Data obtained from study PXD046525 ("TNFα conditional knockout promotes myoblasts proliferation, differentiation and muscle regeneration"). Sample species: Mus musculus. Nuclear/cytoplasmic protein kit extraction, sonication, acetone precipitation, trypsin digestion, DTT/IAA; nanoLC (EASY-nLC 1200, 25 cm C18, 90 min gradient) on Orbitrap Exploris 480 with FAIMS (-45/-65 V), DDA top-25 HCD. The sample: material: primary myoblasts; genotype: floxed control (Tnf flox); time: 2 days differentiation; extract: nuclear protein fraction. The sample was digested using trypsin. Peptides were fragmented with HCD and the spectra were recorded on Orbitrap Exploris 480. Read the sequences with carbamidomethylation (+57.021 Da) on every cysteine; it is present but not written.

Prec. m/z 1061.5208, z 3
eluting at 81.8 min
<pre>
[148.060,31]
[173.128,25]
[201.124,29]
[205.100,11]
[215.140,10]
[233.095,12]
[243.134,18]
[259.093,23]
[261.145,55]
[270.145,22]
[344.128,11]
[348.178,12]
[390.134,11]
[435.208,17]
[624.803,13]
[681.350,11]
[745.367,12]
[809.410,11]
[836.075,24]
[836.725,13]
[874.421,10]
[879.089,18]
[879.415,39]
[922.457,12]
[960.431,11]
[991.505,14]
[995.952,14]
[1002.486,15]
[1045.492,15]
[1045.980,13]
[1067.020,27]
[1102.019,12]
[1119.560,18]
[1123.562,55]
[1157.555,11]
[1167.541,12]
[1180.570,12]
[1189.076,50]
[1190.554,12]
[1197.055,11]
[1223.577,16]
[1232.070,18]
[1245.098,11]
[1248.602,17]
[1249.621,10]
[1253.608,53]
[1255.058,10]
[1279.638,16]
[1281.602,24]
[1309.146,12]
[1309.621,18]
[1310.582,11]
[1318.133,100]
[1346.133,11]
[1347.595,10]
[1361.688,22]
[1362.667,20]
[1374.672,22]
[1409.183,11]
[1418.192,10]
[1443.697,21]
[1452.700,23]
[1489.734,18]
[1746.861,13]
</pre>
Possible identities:
#1 LEQNQQHLQELQQEKEELMEELSSLE	90%
Modifications: none | Monoisotopic mass: 3181.5085 Da | Precursor error: +10.1 ppm | Intensity explained: 63% | Protein match: Lys-63-specific deubiquitinase BRCC36 (Brcc3, P46737) | Species: Mus musculus | Neutral mass: 3181.541 Da
Explained peaks: 1318.133 = b21++; 261.145 = y2+; 1123.562 = b18++; 1253.608 = b20++; 1189.076 = b19++; 148.060 = y1+; 201.124 = int. LS; 1067.020 = b17++; 173.128 = int. LS-CO; 259.093 = int. EE; 1452.700 = b24-H2O++; 1361.688 = b11+; 1374.672 = b22++; 243.134 = b2+; 1119.560 = b9+; 1489.734 = b12+; 1309.621 = b21-NH3++; 1248.602 = b10+; 435.208 = y4+; 1002.486 = b16++; 991.505 = b8+; 1746.861 = b14+; 624.803 = b10++; 745.367 = b12++; 348.178 = y3+; 1180.570 = b19-NH3++; 390.134 = int. MEE; 1409.183 = b23-H2O++; 681.350 = b11++; 1245.098 = b20-NH3++; 809.410 = b13++; 1418.192 = b23++; 215.140 = a2+